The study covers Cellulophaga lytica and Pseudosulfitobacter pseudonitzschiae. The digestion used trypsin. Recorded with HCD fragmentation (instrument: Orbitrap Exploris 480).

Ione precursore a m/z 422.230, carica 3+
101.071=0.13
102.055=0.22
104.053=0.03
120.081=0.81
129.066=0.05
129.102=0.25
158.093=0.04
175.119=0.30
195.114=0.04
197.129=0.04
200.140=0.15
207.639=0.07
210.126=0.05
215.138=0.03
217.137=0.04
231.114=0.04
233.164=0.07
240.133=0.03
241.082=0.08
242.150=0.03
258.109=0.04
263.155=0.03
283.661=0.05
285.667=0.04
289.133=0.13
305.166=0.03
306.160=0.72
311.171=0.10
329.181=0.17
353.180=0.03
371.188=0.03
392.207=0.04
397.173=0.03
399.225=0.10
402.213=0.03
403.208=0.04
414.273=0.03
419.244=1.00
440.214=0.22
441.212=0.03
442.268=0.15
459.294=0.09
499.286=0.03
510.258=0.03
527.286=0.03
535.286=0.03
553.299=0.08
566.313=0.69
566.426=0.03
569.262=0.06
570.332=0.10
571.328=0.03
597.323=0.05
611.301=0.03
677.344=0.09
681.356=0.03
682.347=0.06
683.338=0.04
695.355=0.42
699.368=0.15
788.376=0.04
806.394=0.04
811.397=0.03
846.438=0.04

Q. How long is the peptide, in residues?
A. 10 amino acid residues.

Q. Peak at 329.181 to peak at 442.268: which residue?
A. The residue matching the gap of 113.087 is leucine or isoleucine (L/I), residue mass 113.084.

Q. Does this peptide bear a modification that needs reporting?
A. No modification to report.

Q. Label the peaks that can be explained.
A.
m/z 175.12: y1+
m/z 306.16: y2+
m/z 419.24: y3+
m/z 210.13: y3++
m/z 566.31: y4+
m/z 283.66: y4++
m/z 695.36: y5+
m/z 597.32: y9++
m/z 200.14: b2+
m/z 329.18: b3+
m/z 442.27: b4+
m/z 285.67: b5++
m/z 699.37: b6+
m/z 846.44: b7+
m/z 158.09: y1-NH3+
m/z 289.13: y2-NH3+
m/z 402.21: y3-NH3+
m/z 677.34: y5-H2O+
m/z 806.39: y6-NH3+
m/z 403.21: y6-H2O++
m/z 311.17: b3-H2O+
m/z 553.30: b5-NH3+
m/z 681.36: b6-H2O+
m/z 682.35: b6-NH3+
m/z 414.27: a4+
m/z 242.15: int(LQ)
m/z 258.11: int(QE)
m/z 499.29: int(KELQ)
m/z 101.07: imm. Q
m/z 102.06: imm. E
m/z 104.05: imm. M
m/z 120.08: imm. F

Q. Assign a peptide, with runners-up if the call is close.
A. AKELQEFIMR
P(correct): 99%

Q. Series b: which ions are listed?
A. b2, b3, b4, b5, b6 and b7.

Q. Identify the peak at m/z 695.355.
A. m/z 695.355: y5+, the last 5 residues (EFIMR), charge 1+.

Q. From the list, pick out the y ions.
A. y1, y2, y3, y4, y5 and y9.

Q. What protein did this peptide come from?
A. Probable ATP-binding protein YbiT (Celly_2667, F0R9Y9, Cellulophaga lytica), residues 260 to 269.